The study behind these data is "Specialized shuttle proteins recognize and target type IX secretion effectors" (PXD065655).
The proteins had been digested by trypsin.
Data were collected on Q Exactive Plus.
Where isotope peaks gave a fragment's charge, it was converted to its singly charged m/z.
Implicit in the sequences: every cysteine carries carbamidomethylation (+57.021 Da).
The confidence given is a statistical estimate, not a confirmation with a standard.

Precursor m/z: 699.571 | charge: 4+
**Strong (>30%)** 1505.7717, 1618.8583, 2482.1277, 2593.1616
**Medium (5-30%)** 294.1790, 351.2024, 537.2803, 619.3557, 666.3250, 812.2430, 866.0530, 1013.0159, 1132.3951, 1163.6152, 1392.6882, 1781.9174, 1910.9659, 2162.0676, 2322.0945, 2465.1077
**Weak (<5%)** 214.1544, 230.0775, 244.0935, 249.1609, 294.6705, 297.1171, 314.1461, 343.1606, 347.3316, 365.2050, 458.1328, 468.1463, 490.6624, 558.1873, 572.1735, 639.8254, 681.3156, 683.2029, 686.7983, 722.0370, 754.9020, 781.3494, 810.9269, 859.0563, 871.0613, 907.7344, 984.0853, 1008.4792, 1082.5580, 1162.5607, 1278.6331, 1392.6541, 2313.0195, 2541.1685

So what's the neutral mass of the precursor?
That works out to 2794.255 Da: (m/z − 1.00728) × 4.

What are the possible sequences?
GQQCCHNEYLLNDILRDEWGFK (99%)

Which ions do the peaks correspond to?
294.18 y2; 351.20 y3; 537.28 y4; 666.33 y5; 781.35 y6; 1163.62 y9; 1278.63 y10; 639.83 y10²⁺; 1392.69 y11; 1505.77 y12; 1618.86 y13; 1781.92 y14; 1910.97 y15; 1013.02 y16²⁺; 2162.07 y17; 2322.09 y18; 2482.13 y19; 314.15 b3; 2465.11 y19-NH3; 2593.16 y20-NH3; 297.12 b3-NH3; 230.08 int. ND; 244.09 int. NE; 343.16 int. LND; 572.17 int. CCHN

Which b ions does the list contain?
b3.

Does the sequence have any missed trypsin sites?
1 altogether: after R16.